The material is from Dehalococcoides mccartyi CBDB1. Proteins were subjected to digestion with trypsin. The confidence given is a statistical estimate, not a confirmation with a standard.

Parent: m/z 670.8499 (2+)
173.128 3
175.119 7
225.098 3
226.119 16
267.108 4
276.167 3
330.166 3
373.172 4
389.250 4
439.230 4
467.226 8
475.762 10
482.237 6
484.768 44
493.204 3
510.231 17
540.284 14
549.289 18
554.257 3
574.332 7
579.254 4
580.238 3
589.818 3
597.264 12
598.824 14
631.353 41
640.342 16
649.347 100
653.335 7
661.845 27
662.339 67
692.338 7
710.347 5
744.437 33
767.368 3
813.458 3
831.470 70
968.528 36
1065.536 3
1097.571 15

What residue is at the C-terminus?
The residue is arginine (R).

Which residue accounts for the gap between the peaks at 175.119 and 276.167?
Subtraction gives 101.048, which matches the residue mass of threonine (T) (101.048).

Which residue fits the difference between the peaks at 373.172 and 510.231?
Difference 137.059, in line with histidine (H) (residue mass 137.059).

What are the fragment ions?
175.119	y1 +R
276.167	y2 +T
389.250	y3 +L
574.332	y5 +GQ
631.353	y6 +G
744.437	y7 +L
831.470	y8 +S
968.528	y9 +H
484.768	y9²⁺
1097.571	y10 +E
549.289	y10²⁺
598.824	y11²⁺ +V
373.172	b3 +[+43.0058]-TVE
510.231	b4 +H
597.264	b5 +S
710.347	b6 +L
767.368	b7 +G
1065.536	b10 +GQL
813.458	y8-H2O
475.762	y9-H2O²⁺
540.284	y10-H2O²⁺
589.818	y11-H2O²⁺
226.119	b2-H2O
579.254	b5-H2O
692.338	b6-H2O
482.237	a4
661.845	p-H2O²⁺
662.339	p-NH3²⁺
225.098	int. HS
267.108	int. EH
467.226	int. EHSL

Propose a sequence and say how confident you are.
- [+43.0058]-TVEHSLGGQLTR [fairly confident]

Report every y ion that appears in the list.
y1, y2, y3, y5, y6, y7, y8, y9, y10 and y11.